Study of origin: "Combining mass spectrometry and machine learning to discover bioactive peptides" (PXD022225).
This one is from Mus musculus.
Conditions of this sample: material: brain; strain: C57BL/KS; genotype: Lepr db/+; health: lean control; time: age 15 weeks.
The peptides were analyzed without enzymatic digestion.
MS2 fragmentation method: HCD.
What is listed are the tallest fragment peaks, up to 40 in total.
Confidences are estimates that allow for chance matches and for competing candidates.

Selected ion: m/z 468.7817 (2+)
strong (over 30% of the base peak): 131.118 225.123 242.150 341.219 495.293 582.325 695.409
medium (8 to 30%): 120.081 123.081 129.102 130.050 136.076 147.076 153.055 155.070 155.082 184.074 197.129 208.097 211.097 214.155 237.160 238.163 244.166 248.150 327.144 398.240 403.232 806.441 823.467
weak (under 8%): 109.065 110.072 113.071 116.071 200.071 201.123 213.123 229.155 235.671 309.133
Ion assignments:
- 244.166: y2 +PK
- 341.219: y3 +P
- 398.240: y4 +G
- 495.293: y5 +P
- 248.150: y5++
- 582.325: y6 +S
- 695.409: y7 +I
- 823.467: y8 +Q
- 242.150: b2 +LQ
- 129.102: y1-H2O
- 806.441: y8-NH3
- 403.232: y8-H2O++
- 225.123: b2-NH3
- 214.155: a2
- 155.082: internal-PG
- 201.123: internal-IS
Best match: LQISPGPPK (99%)
Mods: none
Elemental formula: C43H73N11O12
Precursor error: +5.2 ppm
Share of listed intensity explained: 66%
Backbone bonds with an ion: 7 of 8
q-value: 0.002
From protein: Rab11 family-interacting protein 5 (Rab11fip5, Q8R361)
Location: 637-645
Species: Mus musculus
Measured neutral mass: 935.549 Da
Order taken from the database: P8-K9